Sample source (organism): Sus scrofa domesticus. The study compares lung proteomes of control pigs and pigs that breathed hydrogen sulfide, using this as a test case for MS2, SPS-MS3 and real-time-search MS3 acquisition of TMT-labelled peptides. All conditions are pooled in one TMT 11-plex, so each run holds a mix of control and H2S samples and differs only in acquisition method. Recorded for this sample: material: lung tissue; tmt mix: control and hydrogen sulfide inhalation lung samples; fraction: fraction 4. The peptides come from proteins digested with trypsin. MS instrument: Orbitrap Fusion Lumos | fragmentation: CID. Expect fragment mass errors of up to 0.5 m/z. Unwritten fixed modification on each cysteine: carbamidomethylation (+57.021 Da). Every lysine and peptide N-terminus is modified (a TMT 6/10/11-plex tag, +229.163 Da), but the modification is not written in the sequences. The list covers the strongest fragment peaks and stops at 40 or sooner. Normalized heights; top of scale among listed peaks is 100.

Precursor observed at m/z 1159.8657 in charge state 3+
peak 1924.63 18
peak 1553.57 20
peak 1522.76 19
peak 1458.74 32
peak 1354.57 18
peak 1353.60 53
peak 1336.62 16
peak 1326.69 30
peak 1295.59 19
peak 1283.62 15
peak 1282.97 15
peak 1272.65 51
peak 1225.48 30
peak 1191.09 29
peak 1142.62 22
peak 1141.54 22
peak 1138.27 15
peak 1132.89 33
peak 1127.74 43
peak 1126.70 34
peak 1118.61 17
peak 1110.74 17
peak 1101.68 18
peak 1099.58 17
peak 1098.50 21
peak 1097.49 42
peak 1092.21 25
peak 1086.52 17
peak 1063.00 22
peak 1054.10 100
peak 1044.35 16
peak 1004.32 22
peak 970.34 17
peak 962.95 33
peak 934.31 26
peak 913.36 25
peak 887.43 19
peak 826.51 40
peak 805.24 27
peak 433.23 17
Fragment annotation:
y(2): 433.23
y(5): 805.24
y(6): 934.31
y(7): 1097.49
y(8): 1225.48
y(9): 1353.60
y(11): 1553.57
y(13)(2+): 887.43
y(16)(2+): 1092.21
y(20)(2+): 1282.97
y(21)(2+): 1326.69
b(5): 826.51
b(6): 913.36
b(7): 970.34
b(10): 1295.59
b(15): 1924.63
b(15)(2+): 962.95
b(17)(2+): 1063.00
b(18)(2+): 1126.70
b(19)(2+): 1191.09
b(20)(2+): 1272.65
b(23)(2+): 1458.74
y(9)-NH3: 1336.62
b(16)-H2O(2+): 1004.32
b(17)-H2O(2+): 1054.10
y(7) isotope: 1098.50
y(9) isotope: 1354.57
Peptide candidates:
1. NSM(+15.99)TFSGPVEDM(+15.99)FGYTVQQYENEEGK	90%
PTMs: oxidation on M3 and oxidation on M12; Calculated monoisotopic mass: 3476.5794 Da; Precursor error: -1.2 ppm; Matched intensity: 75%; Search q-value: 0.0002; Neutral mass: 3476.575 Da